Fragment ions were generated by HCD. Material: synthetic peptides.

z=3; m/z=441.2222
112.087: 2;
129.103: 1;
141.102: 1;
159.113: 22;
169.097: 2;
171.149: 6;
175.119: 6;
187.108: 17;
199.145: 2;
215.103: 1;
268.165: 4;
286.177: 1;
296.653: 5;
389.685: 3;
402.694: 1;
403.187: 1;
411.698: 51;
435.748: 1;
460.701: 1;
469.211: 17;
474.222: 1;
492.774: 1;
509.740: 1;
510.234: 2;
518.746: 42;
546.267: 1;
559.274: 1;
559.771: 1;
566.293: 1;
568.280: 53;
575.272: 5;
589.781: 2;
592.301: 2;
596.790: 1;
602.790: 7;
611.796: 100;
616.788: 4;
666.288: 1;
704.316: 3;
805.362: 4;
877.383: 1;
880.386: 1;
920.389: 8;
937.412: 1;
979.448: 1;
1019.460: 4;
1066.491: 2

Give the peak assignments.
175.119 y1 +R
592.301 y4 +TC(cam)R
296.653 y4++
411.698 y6++ +TE
937.412 y7 +D
469.211 y7++
518.746 y8++ +V
568.280 y9++ +V
611.796 y10++ +S
187.108 b2 +VS
286.177 b3 +V
474.222 y3-NH3
575.272 y4-NH3
704.316 y5-NH3
805.362 y6-NH3
402.694 y6-H2O++
403.187 y6-NH3++
920.389 y7-NH3
460.701 y7-NH3++
1019.460 y8-NH3
509.740 y8-H2O++
510.234 y8-NH3++
559.274 y9-H2O++
559.771 y9-NH3++
602.790 y10-H2O++
169.097 b2-H2O
268.165 b3-H2O
159.113 a2
171.149 int(VV-CO)
199.145 int(VV)
215.103 int(VD)
112.087 R-NH3 immonium

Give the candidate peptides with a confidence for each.
* VSVVDTETC(cam)RR | 0.99

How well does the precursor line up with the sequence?
The calculated value is m/z 441.2225, and the resulting error is -0.6 ppm.

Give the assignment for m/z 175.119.
m/z 175.119, ion y1, the last residue (R), charge 1+.

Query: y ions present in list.
y1, y4, y6, y7, y8, y9 and y10.